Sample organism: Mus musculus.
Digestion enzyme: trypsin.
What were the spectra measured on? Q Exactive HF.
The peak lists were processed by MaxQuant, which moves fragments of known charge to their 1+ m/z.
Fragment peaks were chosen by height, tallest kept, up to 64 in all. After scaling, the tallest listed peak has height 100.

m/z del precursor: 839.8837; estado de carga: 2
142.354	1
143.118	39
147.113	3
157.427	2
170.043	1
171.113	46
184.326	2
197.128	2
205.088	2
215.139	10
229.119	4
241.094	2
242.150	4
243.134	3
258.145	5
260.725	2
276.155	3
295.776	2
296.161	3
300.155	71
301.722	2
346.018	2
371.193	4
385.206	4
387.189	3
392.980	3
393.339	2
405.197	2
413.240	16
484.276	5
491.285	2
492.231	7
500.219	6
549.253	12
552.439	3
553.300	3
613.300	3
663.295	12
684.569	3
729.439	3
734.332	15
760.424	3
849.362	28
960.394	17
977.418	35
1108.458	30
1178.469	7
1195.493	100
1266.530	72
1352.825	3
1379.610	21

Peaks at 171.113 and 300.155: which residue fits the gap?
The peaks are 129.042 apart, matching glutamate (E) with residue mass 129.043.

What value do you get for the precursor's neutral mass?
Result 1677.753 Da; calc: (m/z − 1.00728) × 2.

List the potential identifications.
1. AVELASMQDANGSEEK [99%]

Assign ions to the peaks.
- 143.118: a_2
- 147.113: y_1
- 171.113: b_2
- 215.139: internal EL-CO
- 229.119: internal VE
- 243.134: internal EL
- 258.145: y_2-H2O
- 276.155: y_2
- 300.155: b_3
- 387.189: y_3-H2O
- 405.197: y_3
- 413.240: b_4
- 484.276: b_5
- 492.231: y_4
- 549.253: y_5
- 553.300: b_6-H2O
- 663.295: y_6
- 734.332: y_7
- 849.362: y_8
- 960.394: y_9-NH3
- 977.418: y_9
- 1108.458: y_10
- 1178.469: y_11-NH3
- 1195.493: y_11
- 1266.530: y_12
- 1379.610: y_13

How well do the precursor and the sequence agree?
The theoretical m/z is 839.8831, which gives an error of +0.8 ppm.

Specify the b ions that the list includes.
b2, b3, b4 and b5.

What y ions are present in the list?
y1, y2, y3, y4, y5, y6, y7, y8, y9, y10, y11, y12 and y13.

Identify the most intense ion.
Ion: y_11. m/z: 1195.493. Corresponds to the last 11 residues (SMQDANGSEEK), charge 1+.